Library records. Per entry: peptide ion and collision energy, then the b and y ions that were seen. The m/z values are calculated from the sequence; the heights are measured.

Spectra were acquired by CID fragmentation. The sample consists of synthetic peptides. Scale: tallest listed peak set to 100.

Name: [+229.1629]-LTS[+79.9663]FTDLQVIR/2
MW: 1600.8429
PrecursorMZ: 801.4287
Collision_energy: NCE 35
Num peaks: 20
343.254 5 b1
387.271 2 y3
444.302 4 b2
515.330 4 y4
579.781 1 y9++
611.300 2 b3
628.414 32 y5
630.305 2 y10++
743.441 100 y6
758.369 8 b4
844.489 4 y7
859.416 2 b5
974.443 12 b6
991.557 13 y8
1087.527 3 b7
1158.555 2 y9
1215.586 1 b8
1259.603 3 y10
1314.654 2 b9
1427.739 3 b10

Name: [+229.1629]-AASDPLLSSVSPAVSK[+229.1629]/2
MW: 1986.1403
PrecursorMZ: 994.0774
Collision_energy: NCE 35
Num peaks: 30
301.207 4 b1
372.244 5 b2
376.276 6 y1
459.276 6 b3
463.308 11 y2
502.303 3 y8++
562.376 6 y3
574.303 100 b4
633.413 2 y4
671.356 1 b5
730.466 28 y5
784.440 10 b6
817.498 31 y6
897.524 16 b7
916.567 8 y7
984.556 6 b8
1003.599 8 y8
1071.588 4 b9
1090.631 21 y9
1170.657 9 b10
1203.715 8 y10
1257.689 14 b11
1316.799 1 y11
1413.851 83 y12
1425.779 2 b13
1524.847 6 b14
1528.878 3 y13
1611.879 3 b15
1615.910 3 y14
1686.948 2 y15

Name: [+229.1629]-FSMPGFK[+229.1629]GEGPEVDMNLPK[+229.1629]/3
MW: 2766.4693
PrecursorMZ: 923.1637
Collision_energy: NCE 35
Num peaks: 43
376.276 10 y1
377.239 11 b1
464.271 18 b2
473.328 66 y2
586.413 10 y3
587.821 3 y8++
595.311 22 b3
627.359 15 b7++
636.347 1 y9++
655.870 4 b8++
664.858 1 y10++
692.364 2 b4
700.456 10 y4
720.391 55 b9++
729.379 1 y11++
748.902 27 b10++
749.385 58 b5
797.429 3 b11++
831.496 45 y5
861.950 41 b12++
896.454 10 b6
911.484 5 b13++
936.519 3 y13++
946.523 13 y6
968.998 100 b14++
1010.053 4 y14++
1034.518 11 b15++
1038.564 1 y15++
1045.591 10 y7
1087.090 55 y16++
1091.539 52 b16++
1148.081 52 b17++
1152.610 8 y17++
1174.634 2 y8
1196.608 18 b18++
1253.712 4 b7
1271.687 7 y9
1310.733 2 b8
1328.708 16 y10
1439.776 5 b9
1457.751 1 y11
1496.797 2 b10
1514.772 5 y12

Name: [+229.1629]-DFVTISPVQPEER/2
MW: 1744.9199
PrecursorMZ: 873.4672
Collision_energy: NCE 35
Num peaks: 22
304.162 16 y2
345.197 40 b1
433.204 1 y3
492.266 56 b2
530.257 28 y4
591.334 58 b3
658.315 8 y5
692.382 51 b4
757.384 3 y6
805.466 50 b5
854.437 65 y7
892.498 49 b6
941.469 100 y8
989.551 3 b7
1054.553 37 y9
1088.619 16 b8
1155.600 80 y10
1216.677 33 b9
1254.669 26 y11
1401.737 29 y12
1442.773 10 b11
1571.815 8 b12

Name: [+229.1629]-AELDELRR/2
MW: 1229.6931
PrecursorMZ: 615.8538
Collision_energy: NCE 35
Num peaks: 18
175.119 12 y1
287.177 3 y4++
301.207 3 b1
331.220 2 y2
401.233 5 y6++
430.250 18 b2
444.304 14 y3
465.754 2 y7++
528.798 29 b7++
543.334 7 b3
573.347 69 y4
658.361 78 b4
688.374 4 y5
787.404 22 b5
801.458 12 y6
900.488 12 b6
930.500 3 y7
1056.589 100 b7